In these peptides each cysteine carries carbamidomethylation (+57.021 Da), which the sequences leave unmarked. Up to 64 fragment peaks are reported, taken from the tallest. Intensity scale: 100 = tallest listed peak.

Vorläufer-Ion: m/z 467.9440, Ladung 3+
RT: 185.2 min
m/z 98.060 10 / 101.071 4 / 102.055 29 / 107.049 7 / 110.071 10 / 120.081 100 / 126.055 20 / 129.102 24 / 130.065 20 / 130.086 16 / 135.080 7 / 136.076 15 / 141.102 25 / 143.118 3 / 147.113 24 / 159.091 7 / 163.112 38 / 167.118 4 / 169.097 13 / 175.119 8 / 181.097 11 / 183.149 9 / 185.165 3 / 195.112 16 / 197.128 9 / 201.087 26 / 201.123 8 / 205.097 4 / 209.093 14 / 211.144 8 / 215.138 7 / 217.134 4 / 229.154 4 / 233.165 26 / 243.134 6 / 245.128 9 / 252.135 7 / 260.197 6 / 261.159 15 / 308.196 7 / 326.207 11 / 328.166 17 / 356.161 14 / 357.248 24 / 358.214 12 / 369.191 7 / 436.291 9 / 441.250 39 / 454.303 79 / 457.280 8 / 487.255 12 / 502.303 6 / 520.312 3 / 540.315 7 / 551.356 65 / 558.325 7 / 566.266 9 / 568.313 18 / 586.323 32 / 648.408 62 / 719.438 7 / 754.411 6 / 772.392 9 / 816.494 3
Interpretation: EPFLVPAPPPPLK - secure, 99%
Modifications: none; Monoisotopic mass: 1400.8068 Da; Error: +2.4 ppm; Explained intensity: 69%; Protein: 7SK snRNA methylphosphate capping enzyme (MEPCE, Q7L2J0); Species: Homo sapiens; Precursor neutral mass: 1400.810 Da; Order not shown by the fragments: E1-L4
Fragment assignments: {"147.113": "y1", "260.197": "y2", "357.248": "y3", "454.303": "y4", "551.356": "y5", "648.408": "y6", "719.438": "y7", "816.494": "y8", "487.255": "b4", "586.323": "b5", "754.411": "b7", "129.102": "y1-H2O", "130.086": "y1-NH3", "436.291": "y4-H2O", "209.093": "b2-H2O", "356.161": "b3-H2O", "568.313": "b5-H2O", "102.055": "a1", "558.325": "a5", "141.102": "internal PA-CO", "167.118": "internal PP-CO", "169.097": "internal PA", "183.149": "internal PL-CO", "195.112": "internal PP", "197.128": "internal VP", "211.144": "internal PL", "217.134": "internal PF-CO", "233.165": "internal FL-CO", "245.128": "internal PF", "261.159": "internal FL", "308.196": "internal PPL", "358.214": "internal PFL", "457.280": "internal PFLV", "502.303": "internal PPPPL", "120.081": "Imm-F"}

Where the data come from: The sample was prepared from Homo sapiens. Recorded for this sample: material: cell line; strain: OVCAR3. Digestion protease: trypsin. Fragmentation by HCD.